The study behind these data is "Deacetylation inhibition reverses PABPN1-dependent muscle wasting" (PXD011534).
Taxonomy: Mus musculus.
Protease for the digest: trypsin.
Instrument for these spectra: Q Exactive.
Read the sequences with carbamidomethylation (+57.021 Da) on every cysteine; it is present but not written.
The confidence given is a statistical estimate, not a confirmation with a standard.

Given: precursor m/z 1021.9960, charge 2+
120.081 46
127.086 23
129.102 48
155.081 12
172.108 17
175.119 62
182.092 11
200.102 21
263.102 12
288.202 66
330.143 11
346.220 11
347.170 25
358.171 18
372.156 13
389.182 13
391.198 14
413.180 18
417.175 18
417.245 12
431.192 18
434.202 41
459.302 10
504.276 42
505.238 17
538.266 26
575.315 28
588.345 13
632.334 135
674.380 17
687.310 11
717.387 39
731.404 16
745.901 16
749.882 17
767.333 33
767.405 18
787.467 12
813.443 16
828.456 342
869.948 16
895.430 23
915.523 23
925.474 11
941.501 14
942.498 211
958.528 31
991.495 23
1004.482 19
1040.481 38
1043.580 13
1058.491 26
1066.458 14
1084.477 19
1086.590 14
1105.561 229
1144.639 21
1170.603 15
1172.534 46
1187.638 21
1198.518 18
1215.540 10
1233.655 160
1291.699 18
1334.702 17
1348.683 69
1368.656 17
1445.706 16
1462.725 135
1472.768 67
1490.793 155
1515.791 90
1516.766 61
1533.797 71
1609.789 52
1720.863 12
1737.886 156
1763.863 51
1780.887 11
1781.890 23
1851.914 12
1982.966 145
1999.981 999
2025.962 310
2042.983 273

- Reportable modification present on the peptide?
  Yes. To be listed: carbamylation on K3.

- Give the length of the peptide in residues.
  A total of 17 residues.

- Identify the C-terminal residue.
  R, arginine.

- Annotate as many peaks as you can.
  828.46 y8
2042.98 parent
1105.56 y10
942.50 y9
1233.66 y11
1462.73 y13
632.33 y6
1348.68 y12
288.20 y2
175.12 y1
1609.79 y14
1763.86 y15-NH3
120.08 imm F
504.28 y4
434.20 b3
575.32 y5
1781.89 y15 13C
1084.48 b8-NH3
358.17 int. NDK
1198.52 b9-NH3
417.18 b3-NH3
505.24 int. FNDK
1445.71 y13-NH3
731.40 y7
263.10 b2
417.25 y3
1780.89 y15
925.47 y9-NH3
1215.54 b9

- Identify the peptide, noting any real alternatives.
  FDK[Carbamyl]FNDKYNPVGASELR
How sure: 0.90

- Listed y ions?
  y1, y2, y3, y4, y5, y6, y7, y8, y9, y10, y11, y12, y13, y14 and y15.

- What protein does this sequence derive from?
  AMP deaminase 1 (Ampd1, Q3V1D3), residues 370 to 386.

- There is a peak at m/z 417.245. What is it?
  The peak at m/z 417.245 is assigned to y3, which represents the last 3 residues (ELR), charge 1+.